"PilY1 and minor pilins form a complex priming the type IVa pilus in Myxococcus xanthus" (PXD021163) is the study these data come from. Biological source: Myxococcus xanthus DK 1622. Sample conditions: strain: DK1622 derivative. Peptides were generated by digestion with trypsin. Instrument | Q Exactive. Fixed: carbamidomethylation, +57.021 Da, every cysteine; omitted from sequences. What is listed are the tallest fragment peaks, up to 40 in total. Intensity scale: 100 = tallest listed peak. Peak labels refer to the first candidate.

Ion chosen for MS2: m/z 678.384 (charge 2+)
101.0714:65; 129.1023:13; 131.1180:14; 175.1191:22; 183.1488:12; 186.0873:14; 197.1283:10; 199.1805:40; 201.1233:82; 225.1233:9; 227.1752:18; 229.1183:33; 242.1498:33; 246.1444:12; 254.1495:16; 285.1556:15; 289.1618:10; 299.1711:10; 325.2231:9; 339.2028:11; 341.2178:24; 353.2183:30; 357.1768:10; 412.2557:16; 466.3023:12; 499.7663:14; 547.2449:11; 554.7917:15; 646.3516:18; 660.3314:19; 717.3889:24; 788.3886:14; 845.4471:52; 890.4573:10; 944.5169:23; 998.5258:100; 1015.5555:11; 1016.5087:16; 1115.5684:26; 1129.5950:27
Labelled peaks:
175.12 y1
646.35 y6
717.39 y7
845.45 y8
944.52 y9
1015.56 y10
1129.60 y11
227.18 b2
341.22 b3
412.26 b4
998.53 y10-NH3
499.77 y10-NH3++
199.18 a2
186.09 int. NA
201.12 int. LS
285.16 int. NAV
299.17 int. INA
101.07 imm(Q)
Hits:
1. LINAVQAAALSER: 99%
Molecular formula: C58H102N18O19
Theoretical neutral mass: 1354.7569 Da
Bonds covered: 7 of 12
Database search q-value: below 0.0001
Observed mass: 1354.753 Da
Order not fixed by the main ion series: A8-E12
Probable co-eluting peptide: DLQPLQLEEGGR/2 at m/z 677.85, with b2 229.12, y3 289.16, b3 357.18, y5 547.24, y6 660.33, y7 788.39